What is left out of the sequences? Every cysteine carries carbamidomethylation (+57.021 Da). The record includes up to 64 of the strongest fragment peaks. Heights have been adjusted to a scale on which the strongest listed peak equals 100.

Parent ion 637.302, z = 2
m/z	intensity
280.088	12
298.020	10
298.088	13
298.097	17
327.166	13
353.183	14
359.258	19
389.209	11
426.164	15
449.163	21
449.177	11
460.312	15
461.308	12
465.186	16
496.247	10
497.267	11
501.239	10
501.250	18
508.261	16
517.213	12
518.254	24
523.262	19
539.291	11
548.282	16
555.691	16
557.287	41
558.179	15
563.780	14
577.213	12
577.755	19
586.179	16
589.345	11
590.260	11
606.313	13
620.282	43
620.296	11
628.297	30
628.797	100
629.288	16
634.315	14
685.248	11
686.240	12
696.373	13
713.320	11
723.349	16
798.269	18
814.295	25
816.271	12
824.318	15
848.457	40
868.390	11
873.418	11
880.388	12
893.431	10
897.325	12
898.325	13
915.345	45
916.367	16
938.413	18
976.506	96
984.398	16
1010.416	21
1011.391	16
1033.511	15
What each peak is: 359.258 (y3 +IVK), 460.312 (y4 +T), 589.345 (y5 +E), 848.457 (y7 +CV), 976.506 (y8 +Q), 557.287 (y9^2 +H), 298.097 (b2 +CH), 586.179 (b4 +QC), 685.248 (b5 +V), 814.295 (b6 +E), 915.345 (b7 +T), 548.282 (y9-H2O^2), 280.088 (b2-H2O), 897.325 (b7-H2O), 898.325 (b7-NH3), 449.177 (b7-H2O^2), 1010.416 (b8-H2O), 1011.391 (b8-NH3), 628.297 (precursor-H2O^2), 628.797 (precursor-NH3^2)
Candidate: CHQCVETIVK 99%
PTMs: only the fixed ones
Calculated mass: 1272.5955 Da
Matched intensity: 47%
Neutral mass: 1272.589 Da

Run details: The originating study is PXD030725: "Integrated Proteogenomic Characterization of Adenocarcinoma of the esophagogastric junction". The sample was prepared from Homo sapiens. Conditions of this sample: material: esophagogastric junction tissue. Cleaved with trypsin. Run on autoflex.